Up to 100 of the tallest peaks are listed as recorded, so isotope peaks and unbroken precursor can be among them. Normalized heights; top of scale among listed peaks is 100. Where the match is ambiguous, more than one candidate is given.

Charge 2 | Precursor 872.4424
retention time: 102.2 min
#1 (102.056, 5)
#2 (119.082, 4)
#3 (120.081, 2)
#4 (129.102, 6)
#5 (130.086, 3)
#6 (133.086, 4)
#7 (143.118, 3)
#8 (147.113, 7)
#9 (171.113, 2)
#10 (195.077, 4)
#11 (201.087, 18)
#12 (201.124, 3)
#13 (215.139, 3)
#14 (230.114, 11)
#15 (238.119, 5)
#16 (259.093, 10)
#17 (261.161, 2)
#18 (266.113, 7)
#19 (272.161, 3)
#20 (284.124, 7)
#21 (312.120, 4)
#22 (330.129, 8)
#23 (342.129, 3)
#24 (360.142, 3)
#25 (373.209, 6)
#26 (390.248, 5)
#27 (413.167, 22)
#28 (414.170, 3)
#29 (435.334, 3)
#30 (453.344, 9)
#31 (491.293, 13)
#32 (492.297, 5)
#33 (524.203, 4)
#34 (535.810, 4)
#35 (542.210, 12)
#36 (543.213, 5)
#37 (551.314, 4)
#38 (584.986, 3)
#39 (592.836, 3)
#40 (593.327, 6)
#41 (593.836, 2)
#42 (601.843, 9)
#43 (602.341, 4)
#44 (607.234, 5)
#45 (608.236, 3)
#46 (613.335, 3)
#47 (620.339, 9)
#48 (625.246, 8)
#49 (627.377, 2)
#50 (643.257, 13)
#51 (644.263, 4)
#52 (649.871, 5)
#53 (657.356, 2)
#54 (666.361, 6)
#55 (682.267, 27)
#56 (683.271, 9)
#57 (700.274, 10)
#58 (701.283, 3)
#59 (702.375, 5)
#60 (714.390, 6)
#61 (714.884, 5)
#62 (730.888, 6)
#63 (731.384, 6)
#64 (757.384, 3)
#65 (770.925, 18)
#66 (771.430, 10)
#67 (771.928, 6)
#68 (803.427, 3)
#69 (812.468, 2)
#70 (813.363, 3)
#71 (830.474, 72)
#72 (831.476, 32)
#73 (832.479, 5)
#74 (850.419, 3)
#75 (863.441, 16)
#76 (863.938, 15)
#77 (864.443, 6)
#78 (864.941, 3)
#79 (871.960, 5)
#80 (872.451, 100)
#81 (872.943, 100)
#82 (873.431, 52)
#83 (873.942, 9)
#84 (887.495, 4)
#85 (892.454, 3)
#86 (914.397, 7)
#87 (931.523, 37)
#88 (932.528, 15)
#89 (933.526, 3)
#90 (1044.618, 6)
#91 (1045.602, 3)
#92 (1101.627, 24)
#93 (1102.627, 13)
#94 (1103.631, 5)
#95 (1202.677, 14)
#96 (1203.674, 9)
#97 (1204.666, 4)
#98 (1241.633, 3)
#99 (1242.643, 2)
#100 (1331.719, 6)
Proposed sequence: (-17.03)-QTAEETGLTPLETSRK
Chance of being right: 99%
Modified residues: cyclisation to pyroglutamate on the N-terminus | Chemical formula: C73H122N20O29 | Precursor error: +0.9 ppm | Matched intensity: 58% | Protein's organism: Homo sapiens | Neutral mass: 1742.870 Da | Order taken from the database: Q1-A3, P10-L11, S14-R15
Fragment matches: 102.056 imm E, 129.102 y1-18, 130.086 y1-17, 143.118 int GL-28, 147.113 y1, 171.113 int GL, 195.077 b2-18, 201.087 int AE, 215.139 int LT, 259.093 int EE, 266.113 b3-18, 272.161 int TGL, 284.124 b3, 312.120 int AEE-18, 330.129 int AEE, 342.129 int EET-18, 360.142 int EET, 373.209 int TGLT, 390.248 y3, 413.167 b4, 414.170 b4 isotope, 491.293 y4, 492.297 y4 isotope, 524.203 b5-18, 542.210 b5, 543.213 b5 isotope, 551.314 y10(2+), 592.836 y11-18(2+), 593.327 y11-17(2+), 601.843 y11(2+), 602.341 y11(2+) isotope, 620.339 y5, 625.246 b6-18, 643.257 b6, 644.263 b6 isotope, 657.356 y12-18(2+), 666.361 y12(2+), 682.267 b7-18, 683.271 b7-18 isotope, 700.274 b7, 701.283 b7 isotope, 730.888 y13(2+), 731.384 y13(2+) isotope, 812.468 y7-18, 813.363 b8, 830.474 y7, 831.476 y7 isotope, 832.479 y7 2nd isotope, 863.441 prec-18(2+), 863.938 prec-18(2+) isotope, 864.443 prec-18(2+) 2nd isotope, 864.941 prec-18(2+) 3rd isotope, 931.523 y8, 932.528 y8 isotope, 933.526 y8 2nd isotope, 1044.618 y9, 1101.627 y10, 1102.627 y10 isotope, 1103.631 y10 2nd isotope, 1202.677 y11, 1203.674 y11 isotope, 1331.719 y12

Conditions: The specimen is from Homo sapiens. Recorded for this sample: material: colorectal tissue, microdissected cells (FFPE); clinical group: adenoma. The protein sample was treated with trypsin for digestion. Fragmentation: HCD.